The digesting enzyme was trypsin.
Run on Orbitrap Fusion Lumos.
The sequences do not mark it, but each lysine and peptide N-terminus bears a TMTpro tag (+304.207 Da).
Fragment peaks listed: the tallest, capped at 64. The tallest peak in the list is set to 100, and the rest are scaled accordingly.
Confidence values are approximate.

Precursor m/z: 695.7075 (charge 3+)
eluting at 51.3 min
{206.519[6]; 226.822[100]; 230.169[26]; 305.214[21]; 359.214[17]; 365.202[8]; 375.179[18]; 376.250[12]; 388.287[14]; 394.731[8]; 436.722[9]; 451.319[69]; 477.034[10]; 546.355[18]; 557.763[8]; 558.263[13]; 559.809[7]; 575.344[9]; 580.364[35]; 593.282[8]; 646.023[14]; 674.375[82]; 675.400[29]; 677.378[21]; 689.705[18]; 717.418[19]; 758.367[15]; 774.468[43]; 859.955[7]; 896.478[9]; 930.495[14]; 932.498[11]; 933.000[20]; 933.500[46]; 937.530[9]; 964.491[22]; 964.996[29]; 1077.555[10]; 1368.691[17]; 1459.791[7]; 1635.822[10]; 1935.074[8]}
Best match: AVAEVYASSDAHEK - secure, 99%
Molecular formula: C79[13C]14H147N19[15N]4O30; Error: -1.4 ppm; Intensity explained: 37%; Cleavages seen: 10 of 13; Neutral mass: 2084.101 Da; Order taken from the database: V2-A3, S8-D10
Peaks accounted for:
451.32  y(1)+
580.36  y(2)+
717.42  y(3)+
359.21  y(3)++
394.73  y(4)++
1077.56  y(7)+
376.25  b(1)+
546.36  b(3)+
675.40  b(4)+
774.47  b(5)+
937.53  b(6)+
1368.69  b(11)+
689.71  precursor-H2O+++
305.21  intact tag